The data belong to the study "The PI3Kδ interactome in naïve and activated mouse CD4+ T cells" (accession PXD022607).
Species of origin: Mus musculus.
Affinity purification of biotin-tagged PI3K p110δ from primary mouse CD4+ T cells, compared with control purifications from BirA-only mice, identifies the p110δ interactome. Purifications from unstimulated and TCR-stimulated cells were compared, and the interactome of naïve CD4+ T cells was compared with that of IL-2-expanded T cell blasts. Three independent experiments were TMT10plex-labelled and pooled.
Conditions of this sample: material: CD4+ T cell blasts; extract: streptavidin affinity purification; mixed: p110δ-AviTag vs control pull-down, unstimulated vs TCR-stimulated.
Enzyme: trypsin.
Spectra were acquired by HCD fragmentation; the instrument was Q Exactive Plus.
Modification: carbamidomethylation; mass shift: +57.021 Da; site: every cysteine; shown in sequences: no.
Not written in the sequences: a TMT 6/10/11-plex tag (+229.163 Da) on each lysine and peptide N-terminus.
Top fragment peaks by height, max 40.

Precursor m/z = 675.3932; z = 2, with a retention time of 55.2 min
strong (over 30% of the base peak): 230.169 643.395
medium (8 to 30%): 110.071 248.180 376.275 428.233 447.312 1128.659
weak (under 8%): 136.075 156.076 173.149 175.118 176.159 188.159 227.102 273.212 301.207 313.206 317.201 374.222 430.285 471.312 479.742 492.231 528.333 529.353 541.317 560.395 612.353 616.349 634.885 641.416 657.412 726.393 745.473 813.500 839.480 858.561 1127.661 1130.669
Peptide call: M(+15.99)DIANLAK [0.90]
Precursor error: -5.3 ppm | Explained intensity: 65% | Taxon: Mus musculus | Neutral mass: 1348.772 Da | Residues whose order the peaks leave open: M1-D2, A4-N5
Fragment matches:
m/z 230.169: cleaved tag
m/z 376.275: y1
m/z 428.233: b2-CH4SO
m/z 430.285: y2-NH3
m/z 447.312: y2
m/z 492.231: b2
m/z 541.317: b3-CH4SO
m/z 560.395: y3
m/z 612.353: b4-CH4SO
m/z 643.395: p-CH4SO++
m/z 657.412: y4-NH3
m/z 726.393: b5-CH4SO
m/z 745.473: y5
m/z 839.480: b6-CH4SO
m/z 858.561: y6